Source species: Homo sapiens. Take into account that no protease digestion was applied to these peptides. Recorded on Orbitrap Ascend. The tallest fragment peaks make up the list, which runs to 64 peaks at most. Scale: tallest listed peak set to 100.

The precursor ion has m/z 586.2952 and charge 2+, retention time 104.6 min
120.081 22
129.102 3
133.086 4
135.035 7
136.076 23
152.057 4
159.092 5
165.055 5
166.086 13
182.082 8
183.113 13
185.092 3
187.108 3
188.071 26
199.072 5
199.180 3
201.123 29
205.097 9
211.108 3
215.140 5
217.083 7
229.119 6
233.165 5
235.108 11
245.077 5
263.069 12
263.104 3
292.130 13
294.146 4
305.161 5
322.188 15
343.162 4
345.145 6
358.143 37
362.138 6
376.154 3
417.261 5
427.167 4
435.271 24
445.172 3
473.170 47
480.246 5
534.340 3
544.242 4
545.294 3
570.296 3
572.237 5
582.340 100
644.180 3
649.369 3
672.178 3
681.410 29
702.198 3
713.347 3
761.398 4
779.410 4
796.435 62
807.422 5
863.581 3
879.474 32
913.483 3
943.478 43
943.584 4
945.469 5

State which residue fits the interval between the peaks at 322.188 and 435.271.
With a residue mass of 113.084, leucine or isoleucine (L/I) matches the gap of 113.083.

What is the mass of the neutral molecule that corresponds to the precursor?
1170.576 Da = 2 × (m/z − 1.00728).

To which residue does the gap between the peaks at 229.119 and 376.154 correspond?
A residue mass of 147.035, that of methionine (M) with oxidation, matches the observed gap of 147.035.

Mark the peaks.
120.081 → F immonium
166.086 → y1
201.123 → a2
211.108 → b2-H2O
229.119 → b2
263.069 → M[+15.9949]D internal
305.161 → y2-NH3
322.188 → y2
358.143 → b3-H2O
362.138 → VM[+15.9949]D internal
376.154 → b3
417.261 → y3-H2O
435.271 → y3
473.170 → b4-H2O
572.237 → b5-H2O
582.340 → y4
681.410 → y5
779.410 → y6-NH3
796.435 → y6
879.474 → y7-CH4SO
943.478 → y7

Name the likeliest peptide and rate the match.
1. EVM[+15.9949]DVFLRF, very strong, 99%

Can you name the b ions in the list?
b2 and b3.